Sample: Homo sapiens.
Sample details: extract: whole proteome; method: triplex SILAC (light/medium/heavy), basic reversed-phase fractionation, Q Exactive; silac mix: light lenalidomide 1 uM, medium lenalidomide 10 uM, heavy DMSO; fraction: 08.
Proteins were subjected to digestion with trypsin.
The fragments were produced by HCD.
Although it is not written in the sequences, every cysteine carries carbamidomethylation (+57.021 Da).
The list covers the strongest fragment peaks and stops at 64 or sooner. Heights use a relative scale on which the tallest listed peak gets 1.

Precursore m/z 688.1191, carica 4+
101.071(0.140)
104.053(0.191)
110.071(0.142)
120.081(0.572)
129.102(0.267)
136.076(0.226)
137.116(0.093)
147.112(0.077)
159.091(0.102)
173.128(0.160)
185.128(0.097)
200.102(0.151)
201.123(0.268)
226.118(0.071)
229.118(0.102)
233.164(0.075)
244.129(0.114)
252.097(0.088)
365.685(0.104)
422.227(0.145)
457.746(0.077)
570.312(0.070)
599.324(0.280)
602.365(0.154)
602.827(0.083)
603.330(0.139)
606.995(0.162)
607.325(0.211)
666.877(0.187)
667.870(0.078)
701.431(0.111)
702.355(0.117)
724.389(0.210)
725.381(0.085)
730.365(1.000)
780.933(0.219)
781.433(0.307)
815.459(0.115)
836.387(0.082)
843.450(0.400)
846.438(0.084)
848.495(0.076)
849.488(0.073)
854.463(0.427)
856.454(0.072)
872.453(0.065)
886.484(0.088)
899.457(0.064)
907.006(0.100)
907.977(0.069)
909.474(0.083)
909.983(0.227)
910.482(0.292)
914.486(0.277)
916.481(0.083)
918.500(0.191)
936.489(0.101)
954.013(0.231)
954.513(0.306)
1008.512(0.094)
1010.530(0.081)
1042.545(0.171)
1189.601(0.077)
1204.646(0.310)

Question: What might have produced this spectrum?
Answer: SRINAGMLAQFIDKPVCFVGRLEK
Reliability: confident, 99%

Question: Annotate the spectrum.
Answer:
101.071 Imm-Q
104.053 Imm-M
120.081 Imm-F
129.102 y1-H2O
147.112 y1
185.128 int. LA
200.102 int. AQ
201.123 int. ID-CO
229.118 int. ID
244.129 int. DK
365.685 b7 2+
422.227 b8 2+
457.746 b9 2+
599.324 b6
602.365 y5
602.827 y10 2+
666.877 y11 2+
701.431 y6
724.389 y12 2+
730.365 b7
780.933 y13 2+
781.433 y13 2+ isotope
815.459 a8
843.450 b8
848.495 y7
854.463 y14 2+
909.983 y15-NH3 2+
910.482 y15-NH3 2+ isotope
914.486 b9
918.500 y15 2+
954.013 y16 2+
954.513 y16 2+ isotope
1042.545 b10
1189.601 b11
1204.646 y10

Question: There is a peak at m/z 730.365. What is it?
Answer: The ion b7 accounts for m/z 730.365: the first 7 residues (SRINAGM), charge 1+.

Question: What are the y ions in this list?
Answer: y1, y5, y6, y7, y10, y11, y12, y13, y14, y15 and y16.